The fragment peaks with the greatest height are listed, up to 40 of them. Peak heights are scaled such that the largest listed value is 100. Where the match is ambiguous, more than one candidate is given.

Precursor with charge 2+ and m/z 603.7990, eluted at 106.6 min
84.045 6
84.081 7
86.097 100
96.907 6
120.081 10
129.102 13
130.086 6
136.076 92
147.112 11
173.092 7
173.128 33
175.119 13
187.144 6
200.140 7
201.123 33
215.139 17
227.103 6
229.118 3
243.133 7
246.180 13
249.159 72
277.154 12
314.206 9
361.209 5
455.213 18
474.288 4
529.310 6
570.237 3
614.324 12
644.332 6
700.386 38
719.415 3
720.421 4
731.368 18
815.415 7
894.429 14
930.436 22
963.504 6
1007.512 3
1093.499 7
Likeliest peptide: LYDDPELDVK, probability 0.99
Modified residues: none
Formula: C54H83N11O20
Calculated mass: 1205.5816 Da
Error: +1.5 ppm
Explained intensity: 75%
Cleavages seen: 8 of 9
Order taken from the database: P5-E6
Peak labels: 84.045 (imm. E-H2O) | 84.081 (imm. K-NH3) | 86.097 (imm. L/I) | 129.102 (y1-H2O+) | 130.086 (y1-NH3+) | 136.076 (imm. Y) | 147.112 (y1+) | 201.123 (int. LD-CO) | 215.139 (int. EL-CO) | 227.103 (int. PE) | 229.118 (int. LD) | 243.133 (int. EL) | 246.180 (y2+) | 249.159 (a2+) | 277.154 (b2+) | 361.209 (y3+) | 455.213 (int. DPEL) | 474.288 (y4+) | 700.386 (y6+) | 815.415 (y7+) | 930.436 (y8+) | 1093.499 (y9+)

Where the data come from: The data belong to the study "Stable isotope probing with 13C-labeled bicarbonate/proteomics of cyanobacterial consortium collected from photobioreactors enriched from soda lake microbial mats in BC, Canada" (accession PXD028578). Sample details: organism: cyanobacterial consortium (Candidatus Phormidium alkaliphilum with heterotrophic bacteria); material: cell pellet; treatment: 13C-bicarbonate (2% 13C); setting: stirred photobioreactor, 16:8 h light:dark. The enzyme used for digestion was trypsin. Acquisition: HCD on Q Exactive.